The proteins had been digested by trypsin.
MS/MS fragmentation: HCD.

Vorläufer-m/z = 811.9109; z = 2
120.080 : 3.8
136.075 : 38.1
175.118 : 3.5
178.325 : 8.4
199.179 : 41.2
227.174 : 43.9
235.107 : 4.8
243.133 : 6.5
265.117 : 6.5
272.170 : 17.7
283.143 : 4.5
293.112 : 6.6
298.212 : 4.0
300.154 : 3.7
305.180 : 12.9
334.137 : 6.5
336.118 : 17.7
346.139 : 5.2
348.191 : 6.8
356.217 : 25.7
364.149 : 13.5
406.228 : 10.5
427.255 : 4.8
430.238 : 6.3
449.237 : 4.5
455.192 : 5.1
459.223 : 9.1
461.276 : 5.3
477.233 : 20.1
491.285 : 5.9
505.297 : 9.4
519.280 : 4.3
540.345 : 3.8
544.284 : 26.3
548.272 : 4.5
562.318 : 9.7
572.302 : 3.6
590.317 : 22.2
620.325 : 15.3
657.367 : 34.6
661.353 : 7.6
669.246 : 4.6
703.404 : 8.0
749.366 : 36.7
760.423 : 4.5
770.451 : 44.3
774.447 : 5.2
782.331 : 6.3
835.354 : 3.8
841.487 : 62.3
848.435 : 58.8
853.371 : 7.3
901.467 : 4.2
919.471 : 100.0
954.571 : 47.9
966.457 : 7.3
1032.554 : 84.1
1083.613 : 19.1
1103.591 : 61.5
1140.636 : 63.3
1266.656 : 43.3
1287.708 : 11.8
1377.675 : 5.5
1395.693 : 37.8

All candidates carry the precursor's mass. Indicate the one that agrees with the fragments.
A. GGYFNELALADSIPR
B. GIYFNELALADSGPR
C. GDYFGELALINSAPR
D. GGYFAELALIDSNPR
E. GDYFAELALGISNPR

Answer: C, GDYFGELALINSAPR. b and y ions matched: 2 for A, 2 for B, 16 for C, 2 for D and 5 for E.

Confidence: 99%
Fragment annotation:
- 120.080: imm F
- 136.075: imm Y
- 175.118: y(1)
- 272.170: y(2)
- 298.212: int. LAL
- 300.154: int. GEL
- 334.137: int. FGE
- 336.118: b(3)
- 427.255: int. ELAL
- 430.238: y(4)
- 544.284: y(5)
- 657.367: y(6)
- 669.246: b(6)
- 770.451: y(7)
- 782.331: b(7)
- 835.354: b(8)-18
- 841.487: y(8)
- 853.371: b(8)
- 954.571: y(9)
- 966.457: b(9)
- 1083.613: y(10)
- 1140.636: y(11)
- 1287.708: y(12)